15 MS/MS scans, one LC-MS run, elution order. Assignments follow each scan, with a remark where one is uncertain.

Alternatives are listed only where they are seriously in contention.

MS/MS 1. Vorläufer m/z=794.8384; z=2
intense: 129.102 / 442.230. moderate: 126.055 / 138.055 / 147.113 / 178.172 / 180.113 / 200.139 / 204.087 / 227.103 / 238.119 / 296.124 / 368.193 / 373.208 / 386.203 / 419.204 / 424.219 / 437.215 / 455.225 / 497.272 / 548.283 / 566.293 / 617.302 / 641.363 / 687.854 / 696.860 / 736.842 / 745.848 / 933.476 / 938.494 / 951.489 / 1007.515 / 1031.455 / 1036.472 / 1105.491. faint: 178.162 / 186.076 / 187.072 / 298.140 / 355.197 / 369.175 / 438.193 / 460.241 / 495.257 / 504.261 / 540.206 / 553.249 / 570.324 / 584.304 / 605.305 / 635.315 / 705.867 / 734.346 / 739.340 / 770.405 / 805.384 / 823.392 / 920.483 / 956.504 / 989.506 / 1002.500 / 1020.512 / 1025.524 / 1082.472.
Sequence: EGAKS[+79.9663]PAEAKS[+79.9663]PEK
Match probability: 99%
Modifications: phosphorylation on S5 and phosphorylation on S11 | Formula: C60H103N17O29P2 | Matched intensity: 51% | Bonds covered: 7 of 13
Annotation:
* 147.113 = y1
* 373.208 = y3
* 540.206 = y4
* 739.340 = y6
* 1036.472 = y9
* 187.072 = b2
* 386.203 = b4
* 129.102 = y1-H2O
* 355.197 = y3-H2O
* 442.230 = y4-H3PO4
* 570.324 = y5-H3PO4
* 641.363 = y6-H3PO4
* 770.405 = y7-H3PO4
* 938.494 = y9-H3PO4
* 1105.491 = y10-H3PO4
* 553.249 = y10-H3PO4^2+
* 617.302 = y11-H3PO4^2+
* 368.193 = b4-H2O
* 369.175 = b4-NH3
* 455.225 = b5-H3PO4
* 823.392 = b9-H3PO4
* 951.489 = b10-H3PO4
* 1031.455 = b10-H2O
* 745.848 = prec-H3PO4^2+
* 298.140 = internal PAE
* 497.272 = internal PAEAK

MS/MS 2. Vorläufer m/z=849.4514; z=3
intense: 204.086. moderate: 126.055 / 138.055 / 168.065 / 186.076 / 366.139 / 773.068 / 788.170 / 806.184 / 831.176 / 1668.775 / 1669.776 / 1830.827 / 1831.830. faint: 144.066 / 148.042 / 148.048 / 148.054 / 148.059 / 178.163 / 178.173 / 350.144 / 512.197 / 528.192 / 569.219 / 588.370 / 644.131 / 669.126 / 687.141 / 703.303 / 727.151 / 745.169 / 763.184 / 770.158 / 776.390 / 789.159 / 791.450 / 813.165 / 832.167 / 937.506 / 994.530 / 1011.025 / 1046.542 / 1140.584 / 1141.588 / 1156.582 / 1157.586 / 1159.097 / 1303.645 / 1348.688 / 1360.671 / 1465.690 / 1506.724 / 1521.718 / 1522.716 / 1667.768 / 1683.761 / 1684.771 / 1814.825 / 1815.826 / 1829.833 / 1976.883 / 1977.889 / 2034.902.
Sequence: TKPQAPGTAKPSQQSPAQTPAQQAK
Match probability: 60%
Not ruled out: other, probability 40%
Annotation:
* 1011.025 = y20^2+
* 1046.542 = y21^2+
* 1159.097 = y23^2+
* 773.068 = y23^3+
* 1156.582 = b23-NH3^2+

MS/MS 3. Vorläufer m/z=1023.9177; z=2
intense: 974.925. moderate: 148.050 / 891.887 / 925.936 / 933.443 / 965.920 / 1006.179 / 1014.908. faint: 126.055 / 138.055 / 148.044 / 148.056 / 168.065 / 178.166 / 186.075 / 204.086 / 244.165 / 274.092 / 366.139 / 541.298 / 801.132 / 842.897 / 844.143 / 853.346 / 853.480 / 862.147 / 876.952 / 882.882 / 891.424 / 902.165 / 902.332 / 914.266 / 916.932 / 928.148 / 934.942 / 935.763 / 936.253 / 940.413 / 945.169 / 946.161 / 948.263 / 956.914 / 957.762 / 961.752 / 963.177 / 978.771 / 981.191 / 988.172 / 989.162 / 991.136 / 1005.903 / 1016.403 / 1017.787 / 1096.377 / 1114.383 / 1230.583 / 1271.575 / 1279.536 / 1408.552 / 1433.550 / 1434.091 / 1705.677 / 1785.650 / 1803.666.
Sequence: S[+79.9663]PGEAKS[+79.9663]PAEPKS[+79.9663]PAEPK
Match probability: 85%
Not ruled out: other, probability 15%
Modifications: phosphorylation on S1, phosphorylation on S7 and phosphorylation on S13 | Formula: C78H130N21O37P3 | Matched intensity: 58% | Bonds covered: 6 of 17
Annotation:
* 244.165 = y2
* 541.298 = y5
* 933.443 = y8
* 1230.583 = y11
* 891.887 = y16^2+
* 940.413 = y17^2+
* 1114.383 = b10
* 1803.666 = b16
* 902.332 = b16^2+
* 842.897 = y16-H3PO4^2+
* 882.882 = y16-H2O^2+
* 891.424 = y17-H3PO4^2+
* 1016.403 = b10-H3PO4
* 1096.377 = b10-H2O
* 1408.552 = b13-H3PO4
* 1705.677 = b16-H3PO4
* 1785.650 = b16-H2O
* 853.346 = b16-H3PO4^2+
* 974.925 = prec-H3PO4^2+
* 1014.908 = prec-H2O^2+

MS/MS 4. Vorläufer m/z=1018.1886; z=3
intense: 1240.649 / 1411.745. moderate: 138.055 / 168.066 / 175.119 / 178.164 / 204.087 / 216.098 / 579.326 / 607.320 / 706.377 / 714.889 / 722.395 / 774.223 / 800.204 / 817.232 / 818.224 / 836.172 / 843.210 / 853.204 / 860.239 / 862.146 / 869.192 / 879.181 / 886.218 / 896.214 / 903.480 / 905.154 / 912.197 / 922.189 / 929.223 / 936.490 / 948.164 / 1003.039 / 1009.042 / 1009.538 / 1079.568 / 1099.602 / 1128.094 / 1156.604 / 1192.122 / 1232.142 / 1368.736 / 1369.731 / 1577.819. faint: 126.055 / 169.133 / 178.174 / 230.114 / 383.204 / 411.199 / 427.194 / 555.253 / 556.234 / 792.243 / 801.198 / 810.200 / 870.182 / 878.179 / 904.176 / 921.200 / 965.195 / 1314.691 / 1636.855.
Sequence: unidentified

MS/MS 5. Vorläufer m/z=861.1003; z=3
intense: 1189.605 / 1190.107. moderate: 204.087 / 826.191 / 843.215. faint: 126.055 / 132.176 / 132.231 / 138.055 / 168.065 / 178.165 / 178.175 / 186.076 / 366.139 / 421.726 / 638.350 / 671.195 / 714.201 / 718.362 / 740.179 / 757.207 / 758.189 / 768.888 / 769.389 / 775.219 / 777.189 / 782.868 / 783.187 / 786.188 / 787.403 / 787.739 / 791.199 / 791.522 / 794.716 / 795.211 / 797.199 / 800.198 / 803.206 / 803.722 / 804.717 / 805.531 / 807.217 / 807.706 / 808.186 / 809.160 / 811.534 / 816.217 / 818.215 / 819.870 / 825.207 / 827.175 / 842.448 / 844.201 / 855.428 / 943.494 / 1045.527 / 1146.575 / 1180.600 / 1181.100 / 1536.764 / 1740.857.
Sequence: LPSPTAAPQQSASQATPVT[+203.0794]QGQGR
Match probability: 25%
Not ruled out: LPSPTAAPQQSASQAT[+203.0794]PVTQGQGR, probability 10%; other, probability 65%
Annotation (first sequence):
* 1045.527 = y8
* 1146.575 = y9
* 638.350 = b7
* 1536.764 = b16
* 855.428 = prec-NH3^3+

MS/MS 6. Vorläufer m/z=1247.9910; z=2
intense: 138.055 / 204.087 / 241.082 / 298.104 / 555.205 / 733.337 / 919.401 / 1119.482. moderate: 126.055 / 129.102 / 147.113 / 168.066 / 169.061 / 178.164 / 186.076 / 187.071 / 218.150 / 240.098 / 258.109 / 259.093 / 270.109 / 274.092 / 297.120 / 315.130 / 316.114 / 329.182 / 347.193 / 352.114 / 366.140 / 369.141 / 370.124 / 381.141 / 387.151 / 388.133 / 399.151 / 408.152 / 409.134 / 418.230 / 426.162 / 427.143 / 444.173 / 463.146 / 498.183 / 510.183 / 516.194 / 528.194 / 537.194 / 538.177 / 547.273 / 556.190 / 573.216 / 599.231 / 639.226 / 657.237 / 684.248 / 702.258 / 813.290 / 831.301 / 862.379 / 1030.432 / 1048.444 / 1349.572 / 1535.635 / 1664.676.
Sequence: EGEQEEEEGETEAEGEGEEAEAK
Match probability: 99%
Modifications: none | Formula: C97H147N25O52 | Matched intensity: 70% | Bonds covered: 18 of 22 | Termini: one end was not made by the enzyme
Annotation:
* 147.113 = y1
* 218.150 = y2
* 347.193 = y3
* 418.230 = y4
* 547.273 = y5
* 733.337 = y7
* 862.379 = y8
* 919.401 = y9
* 1048.444 = y10
* 1119.482 = y11
* 1349.572 = y13
* 1535.635 = y15
* 1664.676 = y16
* 187.071 = b2
* 316.114 = b3
* 444.173 = b4
* 573.216 = b5
* 702.258 = b6
* 831.301 = b7
* 129.102 = y1-H2O
* 329.182 = y3-H2O
* 1030.432 = y10-H2O
* 169.061 = b2-H2O
* 298.104 = b3-H2O
* 426.162 = b4-H2O
* 427.143 = b4-NH3
* 555.205 = b5-H2O
* 556.190 = b5-NH3
* 684.248 = b6-H2O
* 813.290 = b7-H2O
* 240.098 = internal EQ-H2O
* 241.082 = internal EE-H2O
* 258.109 = internal EQ
* 259.093 = internal EE
* 297.120 = internal GEQ-H2O
* 315.130 = internal GEQ
* 369.141 = internal EQE-H2O
* 370.124 = internal EEE-H2O
* 387.151 = internal EQE
* 388.133 = internal EEE
* 516.194 = internal EQEE

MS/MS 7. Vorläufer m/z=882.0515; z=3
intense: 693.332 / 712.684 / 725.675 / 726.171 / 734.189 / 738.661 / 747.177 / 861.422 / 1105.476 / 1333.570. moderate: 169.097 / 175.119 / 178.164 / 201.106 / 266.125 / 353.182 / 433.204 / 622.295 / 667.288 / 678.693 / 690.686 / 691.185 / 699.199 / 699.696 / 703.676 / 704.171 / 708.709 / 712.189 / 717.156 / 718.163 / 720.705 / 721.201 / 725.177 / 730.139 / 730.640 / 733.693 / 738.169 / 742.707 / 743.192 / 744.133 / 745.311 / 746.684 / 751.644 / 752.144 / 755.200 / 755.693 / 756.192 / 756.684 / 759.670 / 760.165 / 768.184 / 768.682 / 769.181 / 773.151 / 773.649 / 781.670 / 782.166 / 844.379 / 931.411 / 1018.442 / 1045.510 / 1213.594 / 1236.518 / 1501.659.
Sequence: GHAPSTAAPAPSPAPMSSSVQS[+79.9663]DEER
Match probability: 98%
Modifications: phosphorylation on S22 | Formula: C105H167N32O44PS | Matched intensity: 28% | Bonds covered: 8 of 25
Annotation:
* 175.119 = y1
* 433.204 = y3
* 266.125 = b3
* 622.295 = b7
* 693.332 = b8
* 861.422 = b10
* 1045.510 = b12
* 1213.594 = b14
* 745.311 = y6-H3PO4
* 844.379 = y7-H3PO4
* 931.411 = y8-H3PO4
* 1018.442 = y9-H3PO4
* 1105.476 = y10-H3PO4
* 1236.518 = y11-H3PO4
* 1333.570 = y12-H3PO4
* 667.288 = y12-H3PO4^2+
* 1501.659 = y14-H3PO4
* 353.182 = internal PAPS

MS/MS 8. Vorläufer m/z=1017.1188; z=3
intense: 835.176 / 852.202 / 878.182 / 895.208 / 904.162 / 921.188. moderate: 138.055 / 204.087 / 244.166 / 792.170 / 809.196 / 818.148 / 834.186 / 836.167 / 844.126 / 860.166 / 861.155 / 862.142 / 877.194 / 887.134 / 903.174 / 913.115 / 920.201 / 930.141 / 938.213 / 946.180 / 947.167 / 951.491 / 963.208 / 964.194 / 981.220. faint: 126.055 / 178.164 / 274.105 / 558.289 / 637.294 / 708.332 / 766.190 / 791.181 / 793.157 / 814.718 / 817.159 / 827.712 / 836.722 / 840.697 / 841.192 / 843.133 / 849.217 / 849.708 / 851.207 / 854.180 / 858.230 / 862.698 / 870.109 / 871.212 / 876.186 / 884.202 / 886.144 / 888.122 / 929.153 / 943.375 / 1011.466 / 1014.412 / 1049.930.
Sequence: none found

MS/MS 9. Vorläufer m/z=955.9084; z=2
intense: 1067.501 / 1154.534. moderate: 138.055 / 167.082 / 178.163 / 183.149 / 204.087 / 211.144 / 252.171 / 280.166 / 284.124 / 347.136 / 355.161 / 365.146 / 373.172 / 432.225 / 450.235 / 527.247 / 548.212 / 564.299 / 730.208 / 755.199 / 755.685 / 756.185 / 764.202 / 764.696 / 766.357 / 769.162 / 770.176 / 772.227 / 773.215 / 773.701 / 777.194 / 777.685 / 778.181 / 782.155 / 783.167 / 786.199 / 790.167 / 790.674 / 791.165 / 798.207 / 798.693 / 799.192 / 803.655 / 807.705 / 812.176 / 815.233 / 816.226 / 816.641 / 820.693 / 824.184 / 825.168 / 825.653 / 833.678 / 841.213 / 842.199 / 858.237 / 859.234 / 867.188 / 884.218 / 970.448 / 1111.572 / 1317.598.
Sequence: ESS[+79.9663]PLYSPGFSDSTSAAK
Match probability: 70%
Not ruled out: ES[+79.9663]SPLYSPGFSDSTSAAK, probability 20%
Annotation (first sequence):
* 564.299 = y6
* 766.357 = y8
* 970.448 = y10
* 1067.501 = y11
* 1154.534 = y12
* 1317.598 = y13

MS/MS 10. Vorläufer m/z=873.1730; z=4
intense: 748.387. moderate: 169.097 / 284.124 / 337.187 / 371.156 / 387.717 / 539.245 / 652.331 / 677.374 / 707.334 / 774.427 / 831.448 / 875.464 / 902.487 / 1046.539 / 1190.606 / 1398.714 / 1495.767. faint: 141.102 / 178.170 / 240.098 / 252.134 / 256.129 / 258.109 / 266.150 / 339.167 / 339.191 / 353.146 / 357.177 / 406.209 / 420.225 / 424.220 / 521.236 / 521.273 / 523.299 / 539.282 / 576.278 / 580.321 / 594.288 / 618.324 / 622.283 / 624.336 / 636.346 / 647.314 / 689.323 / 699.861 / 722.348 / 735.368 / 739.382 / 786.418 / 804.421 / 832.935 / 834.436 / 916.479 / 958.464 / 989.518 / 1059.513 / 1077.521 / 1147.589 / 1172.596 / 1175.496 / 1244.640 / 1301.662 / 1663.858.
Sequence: EQVVT[+79.9663]PPAASDIPADSPAPAPPGPTGSAGPPGPPGPR
Match probability: 85%
Not ruled out: EQVVTPPAAS[+79.9663]DIPADSPAPAPPGPTGSAGPPGPPGPR, probability 5%
Modifications: phosphorylation on T5 | Formula: C150H234N41O53P | Matched intensity: 81% | Bonds covered: 18 of 36
Annotation (first sequence):
* 523.299 = y5
* 580.321 = y6
* 677.374 = y7
* 339.191 = y7^2+
* 774.427 = y8
* 387.717 = y8^2+
* 831.448 = y9
* 902.487 = y10
* 989.518 = y11
* 1046.539 = y12
* 1147.589 = y13
* 1244.640 = y14
* 1301.662 = y15
* 1398.714 = y16
* 699.861 = y16^2+
* 1495.767 = y17
* 748.387 = y17^2+
* 1663.858 = y19
* 916.479 = y21^2+
* 258.109 = b2
* 357.177 = b3
* 1175.496 = b11
* 739.382 = y17-H2O^2+
* 240.098 = b2-H2O
* 339.167 = b3-H2O
* 539.282 = b5-H3PO4
* 804.421 = b8-H3PO4
* 875.464 = b9-H3PO4
* 1077.521 = b11-H3PO4
* 1190.606 = b12-H3PO4
* 141.102 = internal PA-CO
* 169.097 = internal PA
* 252.134 = internal PPG
* 256.129 = internal SPA
* 266.150 = internal PPA
* 284.124 = internal PAD
* 337.187 = internal PPAA
* 371.156 = internal PADS
* 406.209 = internal PGPPG
* 420.225 = internal PAPPG
* 424.220 = internal PPAAS
* 539.245 = internal PPAASD

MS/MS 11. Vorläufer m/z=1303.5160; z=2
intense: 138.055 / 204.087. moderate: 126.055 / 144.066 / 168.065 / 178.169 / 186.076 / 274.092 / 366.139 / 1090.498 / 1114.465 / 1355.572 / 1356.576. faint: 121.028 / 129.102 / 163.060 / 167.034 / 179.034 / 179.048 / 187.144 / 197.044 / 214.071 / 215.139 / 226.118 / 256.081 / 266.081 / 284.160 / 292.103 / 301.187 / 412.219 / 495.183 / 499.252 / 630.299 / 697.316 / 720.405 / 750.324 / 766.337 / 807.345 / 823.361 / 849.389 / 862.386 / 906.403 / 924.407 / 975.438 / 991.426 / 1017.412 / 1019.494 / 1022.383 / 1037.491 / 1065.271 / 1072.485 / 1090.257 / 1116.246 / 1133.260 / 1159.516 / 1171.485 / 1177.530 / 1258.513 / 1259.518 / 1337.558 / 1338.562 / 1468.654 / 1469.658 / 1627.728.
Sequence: TLS[+79.9663]QSSESGT[+79.9663]LPSGPPGHTMEVSC[+57.0215]
Match probability: 30%
Not ruled out: TLSQSSES[+79.9663]GT[+79.9663]LPSGPPGHTMEVSC[+57.0215], probability 15%; TLSQSS[+79.9663]ESGT[+79.9663]LPSGPPGHTMEVSC[+57.0215], probability 15%; TLSQS[+79.9663]SESGT[+79.9663]LPSGPPGHTMEVSC[+57.0215], probability 10%; other, probability 30%
Annotation (first sequence):
* 179.048 = y1
* 266.081 = y2
* 1017.412 = y9
* 1114.465 = y10
* 1171.485 = y11
* 1258.513 = y12
* 1355.572 = y13
* 1468.654 = y14
* 215.139 = b2
* 284.160 = b3-H3PO4
* 412.219 = b4-H3PO4
* 499.252 = b5-H3PO4
* 1337.558 = b13-H3PO4
* 187.144 = a2
* 1259.518 = y12 isotope
* 1338.562 = b13-H3PO4 isotope
* 1356.576 = y13 isotope
* 1469.658 = y14 isotope

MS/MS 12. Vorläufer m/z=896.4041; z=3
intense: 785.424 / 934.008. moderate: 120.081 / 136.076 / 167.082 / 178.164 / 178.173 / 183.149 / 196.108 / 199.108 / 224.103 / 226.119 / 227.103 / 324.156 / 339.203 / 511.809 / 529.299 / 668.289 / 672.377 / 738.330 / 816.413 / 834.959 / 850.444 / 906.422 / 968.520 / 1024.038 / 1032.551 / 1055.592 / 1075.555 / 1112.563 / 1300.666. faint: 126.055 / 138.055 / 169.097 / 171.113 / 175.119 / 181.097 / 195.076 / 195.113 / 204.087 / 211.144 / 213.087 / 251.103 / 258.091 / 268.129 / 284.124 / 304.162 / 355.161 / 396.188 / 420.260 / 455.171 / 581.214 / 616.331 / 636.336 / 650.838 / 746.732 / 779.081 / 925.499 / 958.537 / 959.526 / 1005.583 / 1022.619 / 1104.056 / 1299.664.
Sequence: TS[+79.9663]PC[+57.0215]QS[+79.9663]PTVPEYSAPSLPIRPSR
Match probability: 75%
Not ruled out: T[+79.9663]SPC[+57.0215]QS[+79.9663]PTVPEYSAPSLPIRPSR, probability 15%
Annotation (first sequence):
* 175.119 = y1
* 1022.619 = y9
* 511.809 = y9^2+
* 672.377 = y12^2+
* 785.424 = y14^2+
* 834.959 = y15^2+
* 934.008 = y17^2+
* 1005.583 = y9-NH3
* 925.499 = y17-NH3^2+
* 968.520 = y18-H3PO4^2+
* 1032.551 = y19-H3PO4^2+
* 1112.563 = y20-H3PO4^2+
* 268.129 = b3-H3PO4
* 136.076 = immonium Y

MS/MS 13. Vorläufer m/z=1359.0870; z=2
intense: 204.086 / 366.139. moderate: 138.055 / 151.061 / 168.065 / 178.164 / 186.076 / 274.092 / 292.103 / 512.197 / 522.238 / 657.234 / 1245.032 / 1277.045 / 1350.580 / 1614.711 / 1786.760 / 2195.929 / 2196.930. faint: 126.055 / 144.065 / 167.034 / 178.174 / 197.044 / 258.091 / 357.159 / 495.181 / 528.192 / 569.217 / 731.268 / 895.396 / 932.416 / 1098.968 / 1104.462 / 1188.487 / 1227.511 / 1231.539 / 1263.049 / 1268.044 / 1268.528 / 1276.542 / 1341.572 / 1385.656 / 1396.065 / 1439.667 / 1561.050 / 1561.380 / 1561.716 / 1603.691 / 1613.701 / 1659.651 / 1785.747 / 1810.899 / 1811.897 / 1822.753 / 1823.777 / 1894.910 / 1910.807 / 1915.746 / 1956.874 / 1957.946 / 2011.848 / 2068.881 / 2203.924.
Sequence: TQLGDC[+57.0215]SGIGDPTHYGYSTGQPC[+57.0215]VF
Match probability: 60%
Not ruled out: other, probability 40%
Annotation:
* 522.238 = y4
* 895.396 = y8
* 1613.701 = y14
* 1785.747 = y16
* 932.416 = b9
* 1104.462 = b11
* 1822.753 = b17
* 2195.929 = b21
* 1276.542 = b24^2+
* 1350.580 = prec-NH3^2+
* 1614.711 = y14 isotope
* 1786.760 = y16 isotope

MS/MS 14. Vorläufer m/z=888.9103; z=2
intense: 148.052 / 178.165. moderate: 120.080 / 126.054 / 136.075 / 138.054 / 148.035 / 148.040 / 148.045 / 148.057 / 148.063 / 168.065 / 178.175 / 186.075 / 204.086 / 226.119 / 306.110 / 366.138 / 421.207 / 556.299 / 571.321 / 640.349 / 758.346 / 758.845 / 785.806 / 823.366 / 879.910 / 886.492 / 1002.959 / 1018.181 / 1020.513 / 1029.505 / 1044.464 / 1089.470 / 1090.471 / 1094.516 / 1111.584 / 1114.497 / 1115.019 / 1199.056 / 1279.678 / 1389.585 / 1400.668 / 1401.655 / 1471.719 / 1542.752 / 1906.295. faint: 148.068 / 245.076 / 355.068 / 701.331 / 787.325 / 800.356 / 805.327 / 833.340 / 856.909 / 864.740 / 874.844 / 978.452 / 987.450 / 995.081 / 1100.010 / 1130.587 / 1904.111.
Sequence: SM[+15.9949]AASGN[+0.9840]LGHTPFLDEL
Match probability: 60%
Not ruled out: other, probability 40%
Annotation:
* 1400.668 = y13
* 1471.719 = y14
* 1542.752 = y15
* 306.110 = b3
* 1401.655 = b14
* 701.331 = b14^2+
* 758.845 = b15^2+
* 823.366 = b16^2+
* 856.909 = prec-CH4SO^2+
* 879.910 = prec-H2O^2+
* 120.080 = immonium F

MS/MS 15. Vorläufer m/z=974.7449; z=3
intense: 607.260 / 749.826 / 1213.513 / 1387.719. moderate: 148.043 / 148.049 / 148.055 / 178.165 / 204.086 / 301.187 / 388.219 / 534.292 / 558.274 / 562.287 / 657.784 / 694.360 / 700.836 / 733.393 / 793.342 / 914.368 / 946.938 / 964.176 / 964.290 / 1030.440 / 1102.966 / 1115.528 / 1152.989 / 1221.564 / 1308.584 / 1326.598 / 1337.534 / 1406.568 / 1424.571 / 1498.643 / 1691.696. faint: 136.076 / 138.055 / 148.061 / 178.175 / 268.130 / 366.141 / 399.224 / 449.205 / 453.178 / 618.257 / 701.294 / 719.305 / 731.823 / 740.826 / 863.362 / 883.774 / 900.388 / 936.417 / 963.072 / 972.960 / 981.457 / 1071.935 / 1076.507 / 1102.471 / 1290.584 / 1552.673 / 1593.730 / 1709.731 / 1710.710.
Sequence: GYSYFTGSS[+79.9663]PPLSPSTPSES[+79.9663]PTFSPGK
Match probability: 95%
Modifications: phosphorylation on S9 and phosphorylation on S20 | Formula: C125H182N28O49P2 | Matched intensity: 58% | Bonds covered: 13 of 26
Annotation:
* 301.187 = y3
* 388.219 = y4
* 733.393 = y7
* 900.388 = y8
* 1213.513 = y11
* 607.260 = y11^2+
* 657.784 = y12^2+
* 701.294 = y13^2+
* 1498.643 = y14
* 749.826 = y14^2+
* 793.342 = y15^2+
* 946.938 = y18^2+
* 1030.440 = y19^2+
* 1102.471 = y21^2+
* 1152.989 = y22^2+
* 618.257 = b5
* 719.305 = b6
* 863.362 = b8
* 1337.534 = b12
* 1424.571 = b13
* 1709.731 = b16
* 1115.528 = y11-H3PO4
* 558.274 = y11-H3PO4^2+
* 700.836 = y14-H3PO4^2+
* 740.826 = y14-H2O^2+
* 981.457 = y19-H3PO4^2+
* 453.178 = b4-H2O
* 1326.598 = b13-H3PO4
* 1406.568 = b13-H2O
* 1691.696 = b16-H2O
* 136.076 = immonium Y
* 1102.966 = y21^2+ isotope

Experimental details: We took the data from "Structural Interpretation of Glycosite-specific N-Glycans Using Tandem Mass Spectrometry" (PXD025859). Proteins reduced (DTT), alkylated (iodoacetamide), trypsin digested twice, desalted on C18/HLB; intact glycopeptides enriched by Oasis MAX and/or ZIC-HILIC in different orders; some treated with exoglycosidases; LC-MS/MS on Orbitrap Fusion Lumos with stepped collision energy. Sample conditions: organism: Mus musculus; material: brain; treatment: untreated; extract: C18 desalting, MAX then HILIC glycopeptide enrichment. Peptides were generated by digestion with trypsin. Fragment spectra were generated by HCD and measured on Orbitrap Fusion Lumos.